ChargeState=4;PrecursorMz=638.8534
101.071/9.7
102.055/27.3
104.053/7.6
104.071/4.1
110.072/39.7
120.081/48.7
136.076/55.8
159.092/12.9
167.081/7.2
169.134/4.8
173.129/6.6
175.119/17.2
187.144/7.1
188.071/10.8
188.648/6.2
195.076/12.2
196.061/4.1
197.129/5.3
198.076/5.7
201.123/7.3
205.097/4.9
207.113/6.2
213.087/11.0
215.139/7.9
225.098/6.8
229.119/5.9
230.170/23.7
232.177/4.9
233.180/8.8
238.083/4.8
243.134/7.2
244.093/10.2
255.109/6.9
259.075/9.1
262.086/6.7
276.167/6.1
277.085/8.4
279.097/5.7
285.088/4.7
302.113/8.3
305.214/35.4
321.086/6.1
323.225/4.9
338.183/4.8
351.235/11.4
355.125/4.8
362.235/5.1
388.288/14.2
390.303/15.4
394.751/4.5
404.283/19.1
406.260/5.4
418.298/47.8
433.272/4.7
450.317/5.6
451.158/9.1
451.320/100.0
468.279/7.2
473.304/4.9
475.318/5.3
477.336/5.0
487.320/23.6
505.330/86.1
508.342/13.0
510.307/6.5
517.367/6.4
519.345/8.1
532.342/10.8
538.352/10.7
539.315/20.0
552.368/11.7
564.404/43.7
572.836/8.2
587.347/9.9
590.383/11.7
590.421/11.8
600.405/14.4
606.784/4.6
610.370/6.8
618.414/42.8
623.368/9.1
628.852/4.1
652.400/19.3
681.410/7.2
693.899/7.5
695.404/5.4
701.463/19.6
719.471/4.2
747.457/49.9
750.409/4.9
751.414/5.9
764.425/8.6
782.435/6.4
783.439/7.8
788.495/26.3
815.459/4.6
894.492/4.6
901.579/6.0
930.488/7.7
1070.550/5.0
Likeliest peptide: (tmtpro)-ISIEM(ox)NGTLEDQLSHLK(tmtpro), 0.99
PTMs: a TMTpro tag on the N-terminus, oxidation on M5 and a TMTpro tag on K17; Calculated monoisotopic mass: 2551.3813 Da; Error: +1.3 ppm; Explained intensity: 55%; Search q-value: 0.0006; Order not shown by the fragments: N6-T8, L9-E10, D11-Q12
Identified fragments:
451.320 → y(1)
564.404 → y(2)
701.463 → y(3)
351.235 → y(3)^2
788.495 → y(4)
394.751 → y(4)^2
901.579 → y(5)
572.836 → y(7)^2
693.899 → y(9)^2
418.298 → b(1)
505.330 → b(2)
618.414 → b(3)
747.457 → b(4)
894.492 → b(5)
764.425 → y(11)-17^2
487.320 → b(2)-18
600.405 → b(3)-18
390.303 → a(1)
477.336 → a(2)
590.421 → a(3)
173.129 → int(SI-28)
187.144 → int(TL-28)
197.129 → int(TL-18)
201.123 → int(SI)
215.139 → int(TL)
225.098 → int(SH)
243.134 → int(IE)
244.093 → int(DQ)
259.075 → int(EM(ox)-18)
262.086 → int(M(ox)N)
277.085 → int(EM(ox))
338.183 → int(LSH)
101.071 → imm. Q
102.055 → imm. E
104.053 → imm. M
110.072 → imm. H
305.214 → whole tag

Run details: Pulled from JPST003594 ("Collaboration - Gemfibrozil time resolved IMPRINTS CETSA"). Taxonomy: Homo sapiens. Sample conditions: strain: PC3; fraction: 12. The enzyme used for digestion was trypsin. Which instrument and fragmentation? Q Exactive and HCD.